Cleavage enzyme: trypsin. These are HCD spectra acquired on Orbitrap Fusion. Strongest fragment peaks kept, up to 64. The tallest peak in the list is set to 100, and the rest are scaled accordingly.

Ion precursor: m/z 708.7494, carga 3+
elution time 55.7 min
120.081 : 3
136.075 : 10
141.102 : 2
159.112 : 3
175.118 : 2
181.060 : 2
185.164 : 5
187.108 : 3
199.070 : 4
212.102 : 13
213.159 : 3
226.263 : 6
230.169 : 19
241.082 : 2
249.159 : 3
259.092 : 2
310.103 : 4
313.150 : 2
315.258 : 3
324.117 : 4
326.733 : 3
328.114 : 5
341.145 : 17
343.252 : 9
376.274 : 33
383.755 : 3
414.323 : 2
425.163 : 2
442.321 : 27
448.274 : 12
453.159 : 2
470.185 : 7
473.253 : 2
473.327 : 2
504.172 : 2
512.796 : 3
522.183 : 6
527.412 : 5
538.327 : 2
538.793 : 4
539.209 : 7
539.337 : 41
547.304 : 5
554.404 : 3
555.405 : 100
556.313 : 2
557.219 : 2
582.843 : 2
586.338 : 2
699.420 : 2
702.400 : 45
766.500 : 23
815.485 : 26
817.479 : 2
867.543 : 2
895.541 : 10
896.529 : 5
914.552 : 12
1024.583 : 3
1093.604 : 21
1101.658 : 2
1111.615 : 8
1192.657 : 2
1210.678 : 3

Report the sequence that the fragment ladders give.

Since the precursor at m/z 708.7494 has charge 3+, its neutral mass is 2123.226 Da.

y series from the C-terminal end, starting value H2O + H+ (19.018):
y1 376.274: +357.256 = K(+229.16)
y2 539.337: +163.063 = Y
y3 702.400: +163.063 = Y
y4 815.485: +113.085 = L/I
y5 914.552: +99.067 = V
MH+ - last y ion: 1209.68 = a gap of unknown composition

b series, read from the N-terminus, starting from a proton (1.007):
b1 343.252: +342.245 = L/I with the terminal +229.16
b2 442.321: +99.069 = V
b3 555.405: +113.084 = L/I
b5 766.500: +211.095 = a gap that may be N + P (this step gives no order)
b6 895.541: +129.041 = E
b7 1024.583: +129.042 = E
b8 1111.615: +87.032 = S
b9 1210.678: +99.063 = V

That gives [+229.1629]-LVL<gap 211.095>EESVVLYYK[+229.1629]; these steps do not settle the rest. L stands for leucine or isoleucine, which have the same mass.

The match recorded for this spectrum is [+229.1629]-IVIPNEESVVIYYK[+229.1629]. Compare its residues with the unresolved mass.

211.095 = PN (calculated 211.096)
Calculated mass 2123.228 Da; observed 2123.226 Da.

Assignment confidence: 99%
Assignments:
555.405 → b3
702.400 → y3
539.337 → y2
376.274 → y1
442.321 → b2
815.485 → y4
766.500 → b5
1093.604 → b8-H2O
230.169 → intact tag
341.145 → internal-PNE
212.102 → internal-PN
914.552 → y5
895.541 → b6
136.075 → imm(Y)
343.252 → b1
1111.615 → b8
470.185 → internal-PNEE
527.412 → a3
185.164 → internal-VI-CO
1024.583 → b7
159.112 → internal-SV-CO
1210.678 → b9
213.159 → internal-VI
315.258 → a1
187.108 → internal-SV
557.219 → internal-PNEES
241.082 → internal-EE-H2O
259.092 → internal-EE
867.543 → a6
414.323 → a2